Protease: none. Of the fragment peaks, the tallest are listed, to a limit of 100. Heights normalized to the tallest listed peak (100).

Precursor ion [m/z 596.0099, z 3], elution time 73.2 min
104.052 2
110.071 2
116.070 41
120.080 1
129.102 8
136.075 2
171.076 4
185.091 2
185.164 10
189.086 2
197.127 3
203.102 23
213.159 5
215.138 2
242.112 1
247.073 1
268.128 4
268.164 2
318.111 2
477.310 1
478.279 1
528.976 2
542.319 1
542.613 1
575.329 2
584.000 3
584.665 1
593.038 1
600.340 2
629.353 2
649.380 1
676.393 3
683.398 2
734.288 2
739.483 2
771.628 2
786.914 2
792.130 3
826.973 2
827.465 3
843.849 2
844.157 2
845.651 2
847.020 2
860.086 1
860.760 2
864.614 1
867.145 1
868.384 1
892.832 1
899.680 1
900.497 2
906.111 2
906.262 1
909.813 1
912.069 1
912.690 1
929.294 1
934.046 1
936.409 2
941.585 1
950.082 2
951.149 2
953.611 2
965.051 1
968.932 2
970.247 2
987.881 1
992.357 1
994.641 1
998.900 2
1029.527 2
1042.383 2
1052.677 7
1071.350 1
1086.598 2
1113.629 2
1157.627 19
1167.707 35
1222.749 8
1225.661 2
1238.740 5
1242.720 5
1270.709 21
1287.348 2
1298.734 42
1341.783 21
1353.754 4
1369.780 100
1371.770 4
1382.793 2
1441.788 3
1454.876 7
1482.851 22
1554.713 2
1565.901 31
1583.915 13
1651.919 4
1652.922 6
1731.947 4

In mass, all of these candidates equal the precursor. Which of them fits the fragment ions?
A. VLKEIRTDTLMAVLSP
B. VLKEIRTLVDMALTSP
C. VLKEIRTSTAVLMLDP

Answer: B

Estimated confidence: 99%
Peak assignments: 104.052 imm M; 116.070 y1+; 171.076 TS-H2O internal; 185.091 y2-H2O+; 185.164 a2+; 189.086 TS internal; 197.127 TL-H2O internal; 203.102 y2+; 213.159 b2+; 215.138 TL internal; 247.073 DM internal; 318.111 DMA internal; 477.310 b8++; 676.393 b12-H2O++; 739.483 b6+; 826.973 b15-H2O++; 827.465 b15-NH3++; 953.611 b8+; 1029.527 y10-H2O+; 1052.677 b9+; 1167.707 b10+; 1298.734 b11+; 1341.783 a12+; 1369.780 b12+; 1565.901 b14-H2O+; 1583.915 b14+; 1652.922 b15-H2O+